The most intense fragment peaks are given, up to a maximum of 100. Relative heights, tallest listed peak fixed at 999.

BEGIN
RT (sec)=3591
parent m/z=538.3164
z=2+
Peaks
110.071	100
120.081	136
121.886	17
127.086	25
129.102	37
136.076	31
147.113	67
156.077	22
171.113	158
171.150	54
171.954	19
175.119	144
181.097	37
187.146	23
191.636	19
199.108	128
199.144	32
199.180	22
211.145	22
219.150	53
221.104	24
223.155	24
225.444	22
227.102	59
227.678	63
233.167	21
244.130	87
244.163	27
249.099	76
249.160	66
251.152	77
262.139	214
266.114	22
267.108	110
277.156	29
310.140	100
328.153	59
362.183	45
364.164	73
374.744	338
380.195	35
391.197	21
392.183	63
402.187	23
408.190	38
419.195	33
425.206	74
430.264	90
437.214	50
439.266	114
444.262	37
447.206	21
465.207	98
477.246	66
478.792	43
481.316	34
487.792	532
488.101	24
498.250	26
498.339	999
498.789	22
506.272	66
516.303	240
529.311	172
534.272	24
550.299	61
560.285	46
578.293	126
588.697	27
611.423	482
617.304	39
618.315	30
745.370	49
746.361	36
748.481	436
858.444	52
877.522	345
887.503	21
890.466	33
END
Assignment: TPEHLPLLR
Probability correct: 0.99
Not ruled out: nothing close
Mods: none
Chemical formula: C49H82N14O13
Theoretical neutral mass: 1074.6186 Da
Explained intensity: 70%
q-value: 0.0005
Protein match: m7GpppX diphosphatase (DCPS, Q96C86)
Species: Homo sapiens
Precursor neutral mass: 1074.618 Da
Specificity: one end was not made by the enzyme
Fragment matches:
110.071 → H immonium
171.113 → a2
175.119 → y1
181.097 → b2-H2O
199.108 → b2
211.145 → internal LP
223.155 → internal HL-CO
227.102 → internal PE
249.099 → internal EH-H2O
251.152 → internal HL
267.108 → internal EH
310.140 → b3-H2O
328.153 → b3
362.183 → internal EHL-H2O
374.744 → y6++
380.195 → internal EHL
430.264 → y7-H2O++
437.214 → a4
439.266 → y7++
465.207 → b4
477.246 → internal PEHL
478.792 → y8-H2O++
481.316 → y4-NH3
487.792 → y8++
498.339 → y4
529.311 → prec-H2O++
550.299 → a5
560.285 → b5-H2O
578.293 → b5
611.423 → y5
748.481 → y6
877.522 → y7

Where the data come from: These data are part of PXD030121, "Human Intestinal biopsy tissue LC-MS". organism=Homo sapiens. Experimental condition: material: colon biopsy tissue; clinical group: severe ulcerative colitis; treatment: none (no infliximab history). The enzyme used for digestion was trypsin. Spectra from Orbitrap Exploris 480, fragmentation method HCD.